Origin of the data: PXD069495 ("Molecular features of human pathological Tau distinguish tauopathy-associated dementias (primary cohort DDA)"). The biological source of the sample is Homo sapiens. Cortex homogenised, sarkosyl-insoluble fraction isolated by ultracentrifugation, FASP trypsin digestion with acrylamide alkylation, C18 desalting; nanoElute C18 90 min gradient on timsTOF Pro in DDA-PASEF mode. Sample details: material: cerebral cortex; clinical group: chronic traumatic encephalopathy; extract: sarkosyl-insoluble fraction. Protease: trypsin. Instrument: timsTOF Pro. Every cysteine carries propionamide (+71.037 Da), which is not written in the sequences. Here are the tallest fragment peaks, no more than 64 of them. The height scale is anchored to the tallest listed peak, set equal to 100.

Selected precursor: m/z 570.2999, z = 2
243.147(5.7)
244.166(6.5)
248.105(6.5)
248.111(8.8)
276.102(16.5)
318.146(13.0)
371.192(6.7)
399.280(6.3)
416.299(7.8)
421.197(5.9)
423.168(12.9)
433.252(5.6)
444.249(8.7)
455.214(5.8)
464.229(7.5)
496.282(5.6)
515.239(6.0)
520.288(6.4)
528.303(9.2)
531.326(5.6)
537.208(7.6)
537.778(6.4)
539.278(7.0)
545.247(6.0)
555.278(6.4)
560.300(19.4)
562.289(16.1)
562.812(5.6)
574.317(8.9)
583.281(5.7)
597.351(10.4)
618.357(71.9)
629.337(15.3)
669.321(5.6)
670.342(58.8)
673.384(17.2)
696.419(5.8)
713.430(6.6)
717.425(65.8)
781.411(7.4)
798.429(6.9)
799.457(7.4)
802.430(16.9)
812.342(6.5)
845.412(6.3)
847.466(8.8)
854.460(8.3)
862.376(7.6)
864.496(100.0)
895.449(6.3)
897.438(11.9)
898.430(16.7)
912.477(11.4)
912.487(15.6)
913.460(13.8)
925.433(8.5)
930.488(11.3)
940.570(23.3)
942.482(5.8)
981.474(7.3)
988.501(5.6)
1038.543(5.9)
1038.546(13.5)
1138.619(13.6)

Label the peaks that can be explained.
mz,ion
416.299,y3 +LKR
531.326,y4 +D
618.357,y5 +S
717.425,y6 +V
864.496,y7 +F
1038.543,y8 +C
276.102,b2 +TC
423.168,b3 +F
847.466,y7-NH3
248.105,a2
444.249,internal-SDLK

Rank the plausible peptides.
TCFVSDLKR
Reliability: firm, 99%